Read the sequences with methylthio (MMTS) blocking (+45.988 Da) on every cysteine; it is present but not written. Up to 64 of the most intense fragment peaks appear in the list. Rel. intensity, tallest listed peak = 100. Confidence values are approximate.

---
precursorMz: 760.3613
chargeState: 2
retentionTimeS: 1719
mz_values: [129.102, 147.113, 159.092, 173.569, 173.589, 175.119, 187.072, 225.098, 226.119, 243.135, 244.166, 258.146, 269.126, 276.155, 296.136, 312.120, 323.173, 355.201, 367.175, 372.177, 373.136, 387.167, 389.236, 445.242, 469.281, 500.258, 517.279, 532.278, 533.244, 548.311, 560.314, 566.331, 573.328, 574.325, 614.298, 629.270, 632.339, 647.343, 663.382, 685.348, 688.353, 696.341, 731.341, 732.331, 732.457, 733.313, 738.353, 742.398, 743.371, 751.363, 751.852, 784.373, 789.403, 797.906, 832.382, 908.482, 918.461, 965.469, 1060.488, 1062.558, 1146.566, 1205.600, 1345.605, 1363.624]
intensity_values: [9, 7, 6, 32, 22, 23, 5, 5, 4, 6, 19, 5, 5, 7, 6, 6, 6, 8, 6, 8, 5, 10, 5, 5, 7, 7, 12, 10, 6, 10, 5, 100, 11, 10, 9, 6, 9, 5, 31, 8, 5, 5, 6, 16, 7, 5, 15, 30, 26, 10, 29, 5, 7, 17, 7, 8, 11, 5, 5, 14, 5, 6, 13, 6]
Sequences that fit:
- REGTGTETPMIGDR	90%
Intensity explained: 17% | From protein: Peptidyl-prolyl cis-trans isomerase FKBP4 (Fkbp4, P30416) | Residues: 39-52
Labelled peaks:
precursor-NH3++	751.852
y1	175.119
b13	1345.605
y8	918.461
precursor-H2O++	751.363
y7	789.403
b8	832.382
y13	1363.624
b7	731.341
b2-NH3	269.126
b10	1060.488
y6	688.353

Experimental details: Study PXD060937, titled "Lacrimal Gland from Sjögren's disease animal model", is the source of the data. Taxon: Mus musculus. Sample conditions: material: lacrimal gland; strain: NOR/LtJ (NOD-derived); health: Sjögren's disease model (dry eye); time: 38 weeks of age; extract: urea lysate, S-Trap tryptic digest. The proteins had been digested by trypsin. The instrument in this experiment was Orbitrap Fusion ETD; ions were fragmented by HCD.